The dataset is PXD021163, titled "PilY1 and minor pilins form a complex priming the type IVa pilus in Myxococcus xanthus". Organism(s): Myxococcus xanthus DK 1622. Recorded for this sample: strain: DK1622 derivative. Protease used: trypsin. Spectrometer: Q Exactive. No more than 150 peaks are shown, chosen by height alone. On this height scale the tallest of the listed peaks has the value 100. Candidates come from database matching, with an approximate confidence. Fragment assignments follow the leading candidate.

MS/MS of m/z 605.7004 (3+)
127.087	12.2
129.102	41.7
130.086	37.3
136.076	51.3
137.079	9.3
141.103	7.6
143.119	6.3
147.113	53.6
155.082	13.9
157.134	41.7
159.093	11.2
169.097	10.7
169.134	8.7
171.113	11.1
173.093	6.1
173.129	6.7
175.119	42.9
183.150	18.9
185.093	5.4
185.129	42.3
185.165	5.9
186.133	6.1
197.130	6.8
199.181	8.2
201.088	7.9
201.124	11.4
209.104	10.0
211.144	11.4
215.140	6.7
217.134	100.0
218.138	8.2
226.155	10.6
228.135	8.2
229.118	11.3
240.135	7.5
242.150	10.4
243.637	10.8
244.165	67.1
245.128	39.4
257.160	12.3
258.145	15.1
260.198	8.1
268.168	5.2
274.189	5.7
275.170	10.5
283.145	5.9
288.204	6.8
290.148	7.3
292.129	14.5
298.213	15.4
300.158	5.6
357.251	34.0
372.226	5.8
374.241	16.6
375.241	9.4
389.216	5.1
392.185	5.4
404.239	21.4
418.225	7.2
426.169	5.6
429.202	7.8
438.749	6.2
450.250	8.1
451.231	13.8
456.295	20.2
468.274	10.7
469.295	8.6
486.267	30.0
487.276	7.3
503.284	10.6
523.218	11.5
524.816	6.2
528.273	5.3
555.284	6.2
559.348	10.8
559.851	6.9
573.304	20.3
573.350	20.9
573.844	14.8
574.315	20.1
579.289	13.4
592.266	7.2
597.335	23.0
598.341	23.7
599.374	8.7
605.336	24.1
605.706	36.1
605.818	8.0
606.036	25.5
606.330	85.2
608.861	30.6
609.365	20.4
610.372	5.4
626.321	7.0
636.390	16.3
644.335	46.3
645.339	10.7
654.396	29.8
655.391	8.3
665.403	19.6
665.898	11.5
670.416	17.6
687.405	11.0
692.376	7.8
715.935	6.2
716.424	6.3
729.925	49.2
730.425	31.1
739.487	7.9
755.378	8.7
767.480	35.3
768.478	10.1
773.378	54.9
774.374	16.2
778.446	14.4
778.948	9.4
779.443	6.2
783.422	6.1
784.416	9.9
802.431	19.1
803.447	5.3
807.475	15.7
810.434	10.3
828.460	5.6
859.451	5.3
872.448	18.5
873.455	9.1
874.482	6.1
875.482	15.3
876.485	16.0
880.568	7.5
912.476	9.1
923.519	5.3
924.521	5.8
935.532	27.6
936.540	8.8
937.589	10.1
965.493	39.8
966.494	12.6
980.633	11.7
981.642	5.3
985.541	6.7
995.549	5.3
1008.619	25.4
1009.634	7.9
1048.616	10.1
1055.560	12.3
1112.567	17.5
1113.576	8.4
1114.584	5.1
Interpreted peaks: 127.087 [b2-17(2+)]; 129.102 [y1-18]; 130.086 [y1-17]; 147.113 [y1]; 242.150 [int LGA]; 260.198 [y2]; 268.168 [b5-18(2+)]; 357.251 [y3]; 404.239 [y7(2+)]; 451.231 [int HALE]; 456.295 [b4]; 468.274 [y9(2+)]; 469.295 [b9(2+)]; 524.816 [y10(2+)]; 573.350 [b11(2+)]; 599.374 [y5]; 605.706 [precursor(3+)]; 606.036 [precursor(3+) isotope]; 608.861 [b12(2+)]; 609.365 [b12(2+) isotope]; 636.390 [b6-18]; 654.396 [b6]; 665.403 [b13(2+)]; 670.416 [y6]; 729.925 [b14(2+)]; 730.425 [b14(2+) isotope]; 739.487 [a7]; 767.480 [b7]; 768.478 [b7 isotope]; 778.446 [b15(2+)]; 778.948 [b15(2+) isotope]; 779.443 [b15(2+) 2nd isotope]; 807.475 [y7]; 880.568 [b8]; 935.532 [y9]; 936.540 [y9 isotope]; 937.589 [b9]; 980.633 [a10]; 981.642 [a10 isotope]; 1008.619 [b10]; 1048.616 [y10]
Call: RLSVPTLLGAHALEPLK (99%)
Precursor error: +0.9 ppm
Intensity explained: 33%
Bond coverage: 12 of 16
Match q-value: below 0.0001
Taxon: Myxococcus xanthus
Measured neutral mass: 1814.079 Da
Likely interfering peptide: ALLATAGTELVEASPVDR (3+), giving 175.119 [y1]; 185.129 [b2]; 290.148 [y2]; 298.213 [b3]; 389.216 [y3]; 486.267 [y4]; 573.304 [y5]; 644.335 [y6]; 773.378 [y7]; 872.448 [y8]